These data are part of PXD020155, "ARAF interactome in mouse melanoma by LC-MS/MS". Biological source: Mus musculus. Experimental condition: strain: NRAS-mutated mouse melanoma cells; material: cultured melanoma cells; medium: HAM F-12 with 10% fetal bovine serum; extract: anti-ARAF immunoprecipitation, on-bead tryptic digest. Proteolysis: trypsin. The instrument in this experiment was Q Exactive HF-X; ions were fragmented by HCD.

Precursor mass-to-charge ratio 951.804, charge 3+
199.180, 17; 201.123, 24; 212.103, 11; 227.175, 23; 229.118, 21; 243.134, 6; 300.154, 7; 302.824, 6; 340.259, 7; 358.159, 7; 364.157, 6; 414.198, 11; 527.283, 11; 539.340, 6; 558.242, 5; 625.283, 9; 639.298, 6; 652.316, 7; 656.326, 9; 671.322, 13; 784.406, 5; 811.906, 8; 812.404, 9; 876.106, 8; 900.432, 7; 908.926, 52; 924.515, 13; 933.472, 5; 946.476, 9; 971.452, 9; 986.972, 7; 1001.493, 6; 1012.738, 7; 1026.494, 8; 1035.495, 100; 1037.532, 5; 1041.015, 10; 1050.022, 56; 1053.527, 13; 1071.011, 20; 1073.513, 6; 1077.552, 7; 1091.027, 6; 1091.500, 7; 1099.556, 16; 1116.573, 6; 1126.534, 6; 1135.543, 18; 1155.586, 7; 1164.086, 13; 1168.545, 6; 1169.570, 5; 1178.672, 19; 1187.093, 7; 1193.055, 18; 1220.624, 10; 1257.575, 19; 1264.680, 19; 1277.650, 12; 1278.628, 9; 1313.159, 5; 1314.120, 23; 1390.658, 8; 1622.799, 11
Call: ILLEDEAPGVPGETEPEPGYRGDREK
Confidence: 0.90
Other possibilities: -
Explained intensity: 44%
Protein: Chromodomain helicase DNA binding protein 3 (Chd3, B1AR17)
Location: 1667-1692
Peak labels: 199.180 a2 | 227.175 b2 | 243.134 int LE | 340.259 b3 | 358.159 int LED | 652.316 y11++ | 784.406 b7 | 908.926 y16++ | 986.972 y18++ | 1026.494 y19-H2O++ | 1035.495 y19++ | 1037.532 b10 | 1071.011 y20++ | 1077.552 y9 | 1116.573 b11-H2O | 1126.534 y21-H2O++ | 1135.543 y21++ | 1193.055 y22++ | 1257.575 y23++ | 1314.120 y24++